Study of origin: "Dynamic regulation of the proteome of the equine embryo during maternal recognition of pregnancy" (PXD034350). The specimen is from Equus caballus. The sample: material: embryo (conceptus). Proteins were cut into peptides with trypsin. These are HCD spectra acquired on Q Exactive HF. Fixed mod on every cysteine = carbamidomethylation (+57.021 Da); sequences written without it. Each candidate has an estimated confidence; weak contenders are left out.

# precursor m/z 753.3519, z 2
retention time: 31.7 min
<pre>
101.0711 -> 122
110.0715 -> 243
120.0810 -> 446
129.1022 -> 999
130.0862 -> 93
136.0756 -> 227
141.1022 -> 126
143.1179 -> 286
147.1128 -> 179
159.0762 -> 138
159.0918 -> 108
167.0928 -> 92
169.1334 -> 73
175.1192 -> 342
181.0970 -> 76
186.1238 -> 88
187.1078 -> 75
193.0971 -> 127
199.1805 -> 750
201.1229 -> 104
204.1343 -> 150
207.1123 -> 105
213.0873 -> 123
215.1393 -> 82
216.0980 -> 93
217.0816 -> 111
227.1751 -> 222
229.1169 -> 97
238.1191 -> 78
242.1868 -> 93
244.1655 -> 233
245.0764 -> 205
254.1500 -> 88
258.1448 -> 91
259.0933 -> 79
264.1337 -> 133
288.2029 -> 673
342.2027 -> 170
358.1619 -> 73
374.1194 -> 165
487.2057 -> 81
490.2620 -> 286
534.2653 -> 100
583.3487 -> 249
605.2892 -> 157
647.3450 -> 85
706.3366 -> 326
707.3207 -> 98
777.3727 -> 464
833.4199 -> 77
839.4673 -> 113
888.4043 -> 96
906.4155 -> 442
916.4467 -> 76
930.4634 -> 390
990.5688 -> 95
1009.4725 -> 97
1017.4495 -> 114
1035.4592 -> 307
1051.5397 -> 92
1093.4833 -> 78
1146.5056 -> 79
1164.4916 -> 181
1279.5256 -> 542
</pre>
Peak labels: 199.18 is a2 | 288.20 is y2 | 1279.53 is y11 | 777.37 is y7 | 906.42 is y8 | 175.12 is y1 | 706.34 is y6 | 1035.46 is y9 | 490.26 is y4 | 227.18 is b2 | 245.08 is internal DE | 1164.49 is y10 | 342.20 is b3 | 374.12 is internal DEE | 605.29 is y5 | 1017.45 is y9-H2O | 217.08 is internal TD | 201.12 is internal LD-CO | 229.12 is internal LD | 888.40 is y8-H2O | 487.21 is internal LDEE | 259.09 is internal EE | 358.16 is internal LDE
Candidates:
- LLDEEEATDSDLR, probability 99%
Mods: none | Elemental formula: C61H100N16O28 | Matched intensity: 48% | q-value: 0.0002 | Organism: Equus caballus | Measured neutral mass: 1504.689 Da | Order not shown by the fragments: S10-D11